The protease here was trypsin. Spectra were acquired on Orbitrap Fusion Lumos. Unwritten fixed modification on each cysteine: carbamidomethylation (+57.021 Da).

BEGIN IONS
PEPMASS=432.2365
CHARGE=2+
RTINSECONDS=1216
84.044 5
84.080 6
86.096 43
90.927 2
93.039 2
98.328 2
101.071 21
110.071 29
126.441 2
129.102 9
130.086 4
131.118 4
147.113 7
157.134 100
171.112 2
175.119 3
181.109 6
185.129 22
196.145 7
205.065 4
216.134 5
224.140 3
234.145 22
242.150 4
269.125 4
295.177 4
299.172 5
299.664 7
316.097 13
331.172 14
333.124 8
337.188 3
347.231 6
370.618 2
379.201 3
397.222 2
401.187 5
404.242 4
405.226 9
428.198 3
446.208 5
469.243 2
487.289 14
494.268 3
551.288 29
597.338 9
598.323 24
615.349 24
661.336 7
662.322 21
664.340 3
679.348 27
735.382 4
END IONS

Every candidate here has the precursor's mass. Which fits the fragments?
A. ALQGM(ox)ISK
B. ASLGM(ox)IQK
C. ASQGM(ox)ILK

Final answer: A, ALQGM(ox)ISK. b and y ions that find a matching peak: 7 for A, 1 for B and 1 for C.

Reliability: 99%
Peaks accounted for: y1 +K 147.11; y2 +S 234.15; y3 +I 347.23; y4 +M(ox) 494.27; y5 +G 551.29; y6 +Q 679.35; b2 +AL 185.13; y1-H2O 129.10; y1-NH3 130.09; y2-H2O 216.13; y5-CH4SO 487.29; y6-CH4SO 615.35; y6-H2O 661.34; y6-NH3 662.32; y6-H2O 2+ 331.17; b3-H2O 295.18; a2 157.13; int(GM(ox)) 205.07; int(LQ) 242.15; int(LQG) 299.17; int(QGM(ox)) 333.12; int(LQGM(ox)) 446.21; imm. Q-NH3 84.04; imm. K-NH3 84.08; imm. L/I 86.10; imm. Q 101.07